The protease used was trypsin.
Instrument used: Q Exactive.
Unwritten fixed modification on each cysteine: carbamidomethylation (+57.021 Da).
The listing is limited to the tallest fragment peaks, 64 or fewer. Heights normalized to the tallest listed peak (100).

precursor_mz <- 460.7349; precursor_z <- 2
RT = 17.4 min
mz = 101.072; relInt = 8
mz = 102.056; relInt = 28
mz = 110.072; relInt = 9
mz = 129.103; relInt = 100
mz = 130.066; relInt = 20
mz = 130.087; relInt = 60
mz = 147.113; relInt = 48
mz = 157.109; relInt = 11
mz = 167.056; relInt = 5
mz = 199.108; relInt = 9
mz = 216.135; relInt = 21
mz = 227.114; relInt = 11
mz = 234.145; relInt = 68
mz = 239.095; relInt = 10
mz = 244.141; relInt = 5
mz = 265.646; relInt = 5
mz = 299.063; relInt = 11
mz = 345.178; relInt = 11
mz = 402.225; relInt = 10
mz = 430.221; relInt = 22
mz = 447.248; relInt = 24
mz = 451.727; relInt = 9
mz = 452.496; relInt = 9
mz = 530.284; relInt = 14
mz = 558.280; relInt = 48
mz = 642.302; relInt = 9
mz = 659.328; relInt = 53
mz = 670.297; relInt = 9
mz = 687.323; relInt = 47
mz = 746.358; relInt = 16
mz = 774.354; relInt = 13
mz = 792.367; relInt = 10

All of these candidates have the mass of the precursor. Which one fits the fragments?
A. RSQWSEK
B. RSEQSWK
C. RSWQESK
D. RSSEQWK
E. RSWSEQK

C
The matched b and y ions number 4 for A, 3 for B, 7 for C, 3 for D and 4 for E.

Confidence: near certain
Fragment assignments: {"immonium Q": 101.072, "immonium E": 102.056, "y1-H2O": 129.103, "y1-NH3": 130.087, "y1": 147.113, "y2-H2O": 216.135, "b2-NH3": 227.114, "y2": 234.145, "b2": 244.141, "y3-H2O": 345.178, "a3": 402.225, "b3": 430.221, "precursor-H2O++": 451.727, "a4": 530.284, "b4": 558.280, "a5": 659.328, "b5-NH3": 670.297, "b5": 687.323, "a6": 746.358, "b6": 774.354}